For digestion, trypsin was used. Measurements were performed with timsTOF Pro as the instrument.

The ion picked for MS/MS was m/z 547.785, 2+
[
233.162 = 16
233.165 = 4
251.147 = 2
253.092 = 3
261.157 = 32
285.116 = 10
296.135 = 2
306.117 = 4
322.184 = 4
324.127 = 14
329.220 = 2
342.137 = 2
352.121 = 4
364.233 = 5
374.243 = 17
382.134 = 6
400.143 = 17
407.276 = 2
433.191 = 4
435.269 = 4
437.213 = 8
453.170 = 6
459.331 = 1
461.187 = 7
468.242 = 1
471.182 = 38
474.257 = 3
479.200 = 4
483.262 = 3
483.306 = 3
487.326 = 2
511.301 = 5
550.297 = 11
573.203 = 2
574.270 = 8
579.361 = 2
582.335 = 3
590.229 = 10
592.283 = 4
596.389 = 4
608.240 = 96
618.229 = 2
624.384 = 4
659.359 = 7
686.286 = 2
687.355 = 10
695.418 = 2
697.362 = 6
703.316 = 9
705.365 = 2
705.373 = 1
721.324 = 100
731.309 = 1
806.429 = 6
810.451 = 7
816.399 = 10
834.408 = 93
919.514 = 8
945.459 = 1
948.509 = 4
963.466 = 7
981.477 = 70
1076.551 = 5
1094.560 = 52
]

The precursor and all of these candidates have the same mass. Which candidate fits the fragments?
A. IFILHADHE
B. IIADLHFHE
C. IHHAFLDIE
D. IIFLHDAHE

It is A, IFILHADHE. b and y ions that find a matching peak: 14 for A, 4 for B, 3 for C and 10 for D.

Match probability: 99%
Peak labels: y6 721.324, y5 608.240, y7 834.408, y8 981.477, precursor 1094.560, y4 471.182, b2 261.157, y3 400.143, b3 374.243, internal HAD 324.127, y7-H2O 816.399, y5-H2O 590.229, y2 285.116, y6-H2O 703.316, internal LHAD 437.213, internal HADH 461.187, b7 810.451, y8-H2O 963.466, y4-H2O 453.170, y3-H2O 382.134, internal ILH 364.233, internal FILH 511.301, a5 596.389, b5 624.384, internal ILHA 435.269, a2 233.165, internal LHA 322.184, internal DH 253.092, b8(2+) 474.257, internal LH 251.147, b4 487.326, b6 695.418, a4 459.331